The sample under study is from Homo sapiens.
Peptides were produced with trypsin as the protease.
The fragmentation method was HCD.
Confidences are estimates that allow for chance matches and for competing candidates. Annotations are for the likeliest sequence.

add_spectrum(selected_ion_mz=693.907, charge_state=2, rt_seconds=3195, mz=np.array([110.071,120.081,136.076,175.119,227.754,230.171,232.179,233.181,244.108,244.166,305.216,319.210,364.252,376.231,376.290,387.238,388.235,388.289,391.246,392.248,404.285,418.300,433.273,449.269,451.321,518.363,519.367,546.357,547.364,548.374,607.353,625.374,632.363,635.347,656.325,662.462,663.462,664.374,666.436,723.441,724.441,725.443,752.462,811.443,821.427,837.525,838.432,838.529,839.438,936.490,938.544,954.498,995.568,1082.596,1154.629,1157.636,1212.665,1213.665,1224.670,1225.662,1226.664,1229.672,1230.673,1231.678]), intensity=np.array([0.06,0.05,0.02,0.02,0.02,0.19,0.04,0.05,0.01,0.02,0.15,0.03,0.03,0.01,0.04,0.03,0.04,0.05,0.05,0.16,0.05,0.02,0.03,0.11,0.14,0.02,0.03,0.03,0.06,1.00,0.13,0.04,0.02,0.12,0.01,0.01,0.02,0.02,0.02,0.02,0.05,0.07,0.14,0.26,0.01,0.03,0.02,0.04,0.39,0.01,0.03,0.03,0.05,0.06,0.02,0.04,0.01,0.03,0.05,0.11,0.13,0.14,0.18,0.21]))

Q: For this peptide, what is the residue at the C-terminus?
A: Lysine, K.

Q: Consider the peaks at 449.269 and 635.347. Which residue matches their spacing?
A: The observed gap, 186.078, agrees with the residue mass of tryptophan (W), 186.079.

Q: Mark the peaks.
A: 451.32: y1, 548.37: y2, 752.46: y4, 938.54: y5, 995.57: y6, 392.25: b1, 449.27: b2, 635.35: b3, 839.44: b5, 936.49: b6, 821.43: b5-H2O, 364.25: a1, 607.35: a3, 811.44: a5, 244.11: internal-GW, 120.08: immonium F, 305.22: tag ion

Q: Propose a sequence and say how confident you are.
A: [+304.2071]-SGWGFPK[+304.2071]
Estimated confidence: strong
Next best: none found

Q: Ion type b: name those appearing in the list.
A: b1, b2, b3, b5 and b6.